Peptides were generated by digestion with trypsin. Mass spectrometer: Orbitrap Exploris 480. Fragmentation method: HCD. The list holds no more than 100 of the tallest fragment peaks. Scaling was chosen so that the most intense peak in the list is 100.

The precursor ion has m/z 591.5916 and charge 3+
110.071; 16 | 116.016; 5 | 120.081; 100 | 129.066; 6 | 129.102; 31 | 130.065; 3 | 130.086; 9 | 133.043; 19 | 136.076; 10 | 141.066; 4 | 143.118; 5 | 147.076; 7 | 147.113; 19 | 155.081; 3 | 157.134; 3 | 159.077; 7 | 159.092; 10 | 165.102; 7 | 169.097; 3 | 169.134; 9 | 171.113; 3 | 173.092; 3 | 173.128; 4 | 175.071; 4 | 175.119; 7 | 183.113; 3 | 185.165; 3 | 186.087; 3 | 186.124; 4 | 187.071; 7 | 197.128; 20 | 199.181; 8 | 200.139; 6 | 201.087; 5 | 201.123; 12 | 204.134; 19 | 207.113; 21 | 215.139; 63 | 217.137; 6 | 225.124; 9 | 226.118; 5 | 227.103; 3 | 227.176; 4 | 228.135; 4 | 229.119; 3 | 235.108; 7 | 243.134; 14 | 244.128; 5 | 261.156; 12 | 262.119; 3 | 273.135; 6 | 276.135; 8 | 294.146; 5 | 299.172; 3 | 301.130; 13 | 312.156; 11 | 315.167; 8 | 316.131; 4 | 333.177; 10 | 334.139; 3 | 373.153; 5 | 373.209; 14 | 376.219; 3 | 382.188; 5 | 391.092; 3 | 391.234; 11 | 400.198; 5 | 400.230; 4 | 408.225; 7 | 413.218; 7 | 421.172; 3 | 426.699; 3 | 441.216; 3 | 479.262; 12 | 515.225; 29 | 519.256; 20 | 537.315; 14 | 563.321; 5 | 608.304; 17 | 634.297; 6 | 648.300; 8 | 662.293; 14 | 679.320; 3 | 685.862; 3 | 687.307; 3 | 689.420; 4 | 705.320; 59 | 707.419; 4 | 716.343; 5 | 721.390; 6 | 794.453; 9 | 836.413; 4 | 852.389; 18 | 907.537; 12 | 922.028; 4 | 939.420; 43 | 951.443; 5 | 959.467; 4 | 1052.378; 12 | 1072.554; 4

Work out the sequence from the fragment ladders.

The precursor at m/z 591.5916, charge 3+, has a neutral mass of 1771.753 Da.

y series, C-terminal end first, starting from the mass of water plus a proton (19.018):
y1 147.113: +128.095 = K
y2 261.156: +114.043 = N
y3 408.225: +147.069 = F
y4 479.262: +71.037 = A
y5 608.304: +129.042 = E
y6 721.390: +113.086 = L/I
y7 836.413: +115.023 = D
y8 951.443: +115.030 = D
Last y ion to MH+: 821.32 = a stretch of undetermined residues

For the b series, read from the N-terminus and start from a proton (1.007):
b2 301.130: +300.123 = possibly H + Y, or N + W (order not shown)
b3 400.198: +99.068 = V
b4 515.225: +115.027 = D
b5 662.293: +147.068 = F
b(n) 1052.378: +390.085 = a stretch of undetermined residues

From b 662.293, y 951.443 and the neutral mass: 160.03 = C(+57.02)

Partial sequence: <gap 300.123>VDFC[Carbamidomethyl]DDLEAFNK. Read L as L or I.

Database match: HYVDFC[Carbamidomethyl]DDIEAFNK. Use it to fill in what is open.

300.123 = HY (calculated 300.122)
Calculated mass 1771.751 Da; observed 1771.753 Da.

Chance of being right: 99%
Peak identities:
H immonium	110.071
F immonium	120.081
y(1)-H2O	129.102
y(1)-NH3	130.086
C(cam) immonium	133.043
Y immonium	136.076
y(1)	147.113
y(2)-NH3	244.128
y(2)	261.156
a(2)	273.135
b(2)	301.130
b(3)-H2O	382.188
int C[Carbamidomethyl]DD	391.092
b(3)	400.198
y(3)	408.225
y(4)	479.262
b(4)	515.225
y(5)	608.304
a(5)	634.297
b(5)	662.293
y(6)	721.390
y(7)	836.413
y(8)	951.443
b(8)	1052.378
Likely also present: ELSFGEWEGK (2+), giving y(2) 204.134, b(2) 243.134, y(3) 333.177, y(4) 519.256, y(5) 648.300, y(6) 705.320, y(7) 852.389, y(8) 939.420